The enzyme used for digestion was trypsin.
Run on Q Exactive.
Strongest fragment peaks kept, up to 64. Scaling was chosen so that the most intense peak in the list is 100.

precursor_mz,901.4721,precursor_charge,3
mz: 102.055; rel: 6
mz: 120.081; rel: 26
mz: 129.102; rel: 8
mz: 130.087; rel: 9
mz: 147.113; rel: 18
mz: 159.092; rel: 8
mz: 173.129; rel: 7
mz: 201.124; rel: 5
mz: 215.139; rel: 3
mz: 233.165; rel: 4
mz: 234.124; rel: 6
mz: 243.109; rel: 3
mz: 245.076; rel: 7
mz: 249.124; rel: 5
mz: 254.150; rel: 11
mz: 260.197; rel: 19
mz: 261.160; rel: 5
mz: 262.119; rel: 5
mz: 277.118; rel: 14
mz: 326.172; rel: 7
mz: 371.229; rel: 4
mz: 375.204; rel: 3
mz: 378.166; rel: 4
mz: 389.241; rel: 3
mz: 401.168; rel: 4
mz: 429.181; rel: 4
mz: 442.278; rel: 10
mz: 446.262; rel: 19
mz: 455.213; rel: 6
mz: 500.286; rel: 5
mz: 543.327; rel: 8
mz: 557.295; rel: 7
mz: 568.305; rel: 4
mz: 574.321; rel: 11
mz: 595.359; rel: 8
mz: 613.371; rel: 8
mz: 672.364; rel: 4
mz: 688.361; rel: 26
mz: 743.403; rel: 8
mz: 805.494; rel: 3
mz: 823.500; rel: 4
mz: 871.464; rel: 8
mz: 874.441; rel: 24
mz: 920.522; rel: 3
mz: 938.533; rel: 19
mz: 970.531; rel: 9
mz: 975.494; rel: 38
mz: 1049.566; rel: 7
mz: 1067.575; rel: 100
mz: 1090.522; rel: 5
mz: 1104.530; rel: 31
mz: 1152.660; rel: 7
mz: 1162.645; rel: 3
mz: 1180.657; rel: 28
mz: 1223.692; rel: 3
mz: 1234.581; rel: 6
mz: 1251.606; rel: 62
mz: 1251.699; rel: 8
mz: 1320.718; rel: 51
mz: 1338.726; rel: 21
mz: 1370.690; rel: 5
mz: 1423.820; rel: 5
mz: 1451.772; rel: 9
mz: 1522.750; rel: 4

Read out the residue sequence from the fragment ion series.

Taking the precursor at m/z 901.4721 with its charge of 3+, we get a neutral mass of 2701.394 Da.

Stepping through the y ions from the C-terminus, beginning from water plus a proton (19.018):
y1 147.113: +128.095 = K
y2 260.197: +113.084 = L/I
y3 389.241: +129.044 = E
y4 446.262: +57.021 = G
y5 574.321: +128.059 = Q
y6 688.361: +114.040 = N
y7 874.441: +186.080 = W
y8 975.494: +101.053 = T
y9 1104.530: +129.036 = E
y10 1251.606: +147.076 = F
y? 1522.750: +271.144 = possibly D + R
From the last y ion to the intact peptide (MH+): 1179.65 = an unassigned stretch

In the b series, reading runs from the N-terminus and begins at a proton (1.007):
b? 500.286: +499.279 = an unassigned stretch
b? 613.371: +113.085 = L/I
b? 823.500: +210.129 = possibly L/I + P
b? 938.533: +115.033 = D
b? 1067.575: +129.042 = E
b? 1180.657: +113.082 = L/I
b? 1251.699: +71.042 = A
b? 1338.726: +87.027 = S

Across the two ladders, b 1338.726 to the complement of y 1251.606: 113.08 = L/I

Partial sequence: {499.279}L{210.129}DELASLFETWNQGELK. L stands for leucine or isoleucine, which have the same mass.

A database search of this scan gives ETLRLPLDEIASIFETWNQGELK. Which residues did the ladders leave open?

499.279 = ETLR (calculated 499.275)
210.129 = PL (calculated 210.137)
Peptide mass: 2701.396 Da (calculated).

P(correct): 99%
Peak annotations: {"a(1)": 102.055, "immonium F": 120.081, "y(1)-H2O": 129.102, "y(1)-NH3": 130.087, "y(1)": 147.113, "immonium W": 159.092, "int. SI-CO": 173.129, "int. SI": 201.124, "int. TL": 215.139, "int. IF-CO": 233.165, "int. NQ": 243.109, "int. DE": 245.076, "int. FE-CO": 249.124, "y(2)": 260.197, "int. IF": 261.160, "int. FE": 277.118, "b(3)-H2O": 326.172, "y(3)-H2O": 371.229, "int. FET": 378.166, "y(3)": 389.241, "y(4)": 446.262, "int. PLDE": 455.213, "b(4)": 500.286, "y(5)-NH3": 557.295, "y(5)": 574.321, "b(5)-H2O": 595.359, "b(5)": 613.371, "y(6)": 688.361, "b(7)-H2O": 805.494, "b(7)": 823.500, "y(7)": 874.441, "b(8)-H2O": 920.522, "b(8)": 938.533, "y(8)": 975.494, "b(9)-H2O": 1049.566, "b(9)": 1067.575, "y(9)": 1104.530, "a(10)": 1152.660, "b(10)-H2O": 1162.645, "b(10)": 1180.657, "y(10)-NH3": 1234.581, "y(10)": 1251.606, "b(11)": 1251.699, "b(12)-H2O": 1320.718, "b(12)": 1338.726, "y(13)": 1522.750}